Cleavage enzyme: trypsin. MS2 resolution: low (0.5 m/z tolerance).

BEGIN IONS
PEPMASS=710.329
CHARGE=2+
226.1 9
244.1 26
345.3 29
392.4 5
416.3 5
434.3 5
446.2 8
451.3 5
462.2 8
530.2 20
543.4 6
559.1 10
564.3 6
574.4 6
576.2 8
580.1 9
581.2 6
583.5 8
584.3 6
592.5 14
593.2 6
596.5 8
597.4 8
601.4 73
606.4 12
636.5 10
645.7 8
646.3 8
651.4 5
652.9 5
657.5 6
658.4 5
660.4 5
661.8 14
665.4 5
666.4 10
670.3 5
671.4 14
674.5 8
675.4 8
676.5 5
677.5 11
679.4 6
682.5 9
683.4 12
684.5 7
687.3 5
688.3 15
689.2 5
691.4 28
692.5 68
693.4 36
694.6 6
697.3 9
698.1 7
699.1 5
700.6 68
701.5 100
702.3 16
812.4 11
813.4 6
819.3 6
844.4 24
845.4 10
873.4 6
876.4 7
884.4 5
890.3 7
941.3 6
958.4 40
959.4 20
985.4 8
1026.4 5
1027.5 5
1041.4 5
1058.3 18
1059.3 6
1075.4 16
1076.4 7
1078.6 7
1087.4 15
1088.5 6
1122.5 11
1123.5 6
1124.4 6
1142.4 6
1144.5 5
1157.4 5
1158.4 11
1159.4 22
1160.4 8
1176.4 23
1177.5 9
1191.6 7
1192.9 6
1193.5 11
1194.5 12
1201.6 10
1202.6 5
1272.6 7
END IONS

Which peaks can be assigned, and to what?
244.1 y(2), 345.3 y(3), 416.3 y(4), 530.2 y(5), 844.4 y(8), 958.4 y(9), 1087.4 y(10), 1201.6 y(11), 462.2 b(4), 576.2 b(5), 819.3 b(7), 890.3 b(8), 1075.4 b(10), 1176.4 b(11), 226.1 y(2)-H2O, 697.3 y(7)-H2O, 941.3 y(9)-NH3, 559.1 b(5)-NH3, 687.3 b(6)-H2O, 688.3 b(6)-NH3, 873.4 b(8)-NH3, 1058.3 b(10)-NH3, 1158.4 b(11)-H2O, 1159.4 b(11)-NH3, 601.4 y(6) or y(11)++, 701.5 prec-H2O++, 689.2 b(6)-NH3 isotope, 845.4 y(8) isotope, 959.4 y(9) isotope, 1059.3 b(10)-NH3 isotope, 1076.4 b(10) isotope, 1088.5 y(10) isotope, 1160.4 b(11)-NH3 isotope, 1177.5 b(11) isotope, 1202.6 y(11) isotope

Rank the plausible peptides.
AFNENENANATPK (prob. 99%)

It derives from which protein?
Chromo domain-containing protein (A0A8W8N0M4), residues 57 to 69; number of other genes with the same peptide: 3.